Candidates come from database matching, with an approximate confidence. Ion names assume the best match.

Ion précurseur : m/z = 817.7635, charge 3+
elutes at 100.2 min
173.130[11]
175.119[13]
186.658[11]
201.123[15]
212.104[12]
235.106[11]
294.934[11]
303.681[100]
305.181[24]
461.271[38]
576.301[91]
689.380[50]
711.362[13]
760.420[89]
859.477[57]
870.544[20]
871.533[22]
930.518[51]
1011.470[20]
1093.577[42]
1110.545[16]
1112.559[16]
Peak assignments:
* 305.181 = y3 +TGK
* 461.271 = y5 +GV
* 576.301 = y6 +N[Deamidated]
* 689.380 = y7 +I
* 760.420 = y8 +A
* 859.477 = y9 +V
* 930.518 = y10 +A
* 1093.577 = y11 +Y
* 1112.559 = b10
* 201.123 = internal VT
* 235.106 = internal YA
Putative IDs:
1) QKELIEDAQGFVYAVAIN[Deamidated]GVTGK (prob. 0.90)
Precursor mass error: -0.3 ppm; Bond coverage: 9 of 22; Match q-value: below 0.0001; Measured neutral mass: 2450.269 Da; Order not shown by the fragments: Q1-G10, F11-V12, G19-V20, T21-K23

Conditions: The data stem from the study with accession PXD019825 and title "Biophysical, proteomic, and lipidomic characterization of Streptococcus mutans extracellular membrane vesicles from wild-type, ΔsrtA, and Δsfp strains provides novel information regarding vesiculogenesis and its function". The sample originates from Streptococcus mutans serotype C. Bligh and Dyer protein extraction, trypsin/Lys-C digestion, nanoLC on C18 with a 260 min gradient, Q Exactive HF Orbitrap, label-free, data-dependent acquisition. The sample: material: cytoplasmic membrane; medium: Terleckyj defined medium; genotype: wild type. Enzyme: trypsin. MS used: Q Exactive HF.